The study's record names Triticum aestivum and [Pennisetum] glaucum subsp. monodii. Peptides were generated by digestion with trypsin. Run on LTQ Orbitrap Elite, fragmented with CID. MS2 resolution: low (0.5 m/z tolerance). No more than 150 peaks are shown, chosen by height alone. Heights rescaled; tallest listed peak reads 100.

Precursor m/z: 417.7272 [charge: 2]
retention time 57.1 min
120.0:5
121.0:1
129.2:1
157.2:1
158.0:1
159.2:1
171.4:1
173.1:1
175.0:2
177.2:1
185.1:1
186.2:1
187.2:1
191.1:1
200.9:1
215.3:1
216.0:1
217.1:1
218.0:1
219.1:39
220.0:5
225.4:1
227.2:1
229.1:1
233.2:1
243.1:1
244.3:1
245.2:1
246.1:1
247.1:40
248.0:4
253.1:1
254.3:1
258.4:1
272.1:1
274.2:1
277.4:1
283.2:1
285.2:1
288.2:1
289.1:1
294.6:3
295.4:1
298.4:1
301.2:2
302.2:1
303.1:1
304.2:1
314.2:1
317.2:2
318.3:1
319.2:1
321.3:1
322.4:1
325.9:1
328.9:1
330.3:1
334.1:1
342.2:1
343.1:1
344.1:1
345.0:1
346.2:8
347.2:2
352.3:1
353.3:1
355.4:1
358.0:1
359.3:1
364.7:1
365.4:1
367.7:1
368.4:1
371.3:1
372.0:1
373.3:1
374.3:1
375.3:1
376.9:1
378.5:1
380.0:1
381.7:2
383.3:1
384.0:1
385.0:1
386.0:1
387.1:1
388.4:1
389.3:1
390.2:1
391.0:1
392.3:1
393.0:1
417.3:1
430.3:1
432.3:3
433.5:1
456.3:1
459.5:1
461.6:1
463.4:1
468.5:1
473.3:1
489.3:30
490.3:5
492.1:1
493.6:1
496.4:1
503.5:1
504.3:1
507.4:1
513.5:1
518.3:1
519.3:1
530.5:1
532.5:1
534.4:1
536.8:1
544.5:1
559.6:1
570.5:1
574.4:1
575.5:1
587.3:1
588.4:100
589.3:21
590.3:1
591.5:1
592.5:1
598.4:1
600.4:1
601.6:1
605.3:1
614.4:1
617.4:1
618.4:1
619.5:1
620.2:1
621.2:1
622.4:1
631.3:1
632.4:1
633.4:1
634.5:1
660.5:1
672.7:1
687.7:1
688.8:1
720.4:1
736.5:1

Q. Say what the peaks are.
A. 317.2 [y3], 432.3 [y4], 489.3 [y5], 588.4 [y6], 294.6 [y6^2], 247.1 [b2], 346.2 [b3], 219.1 [a2]

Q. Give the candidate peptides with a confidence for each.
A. FVVGDAAR
Estimated confidence: high

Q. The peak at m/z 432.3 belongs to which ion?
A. m/z: 432.3 | Ion: y4 | Description: the last 4 residues (DAAR), charge 1+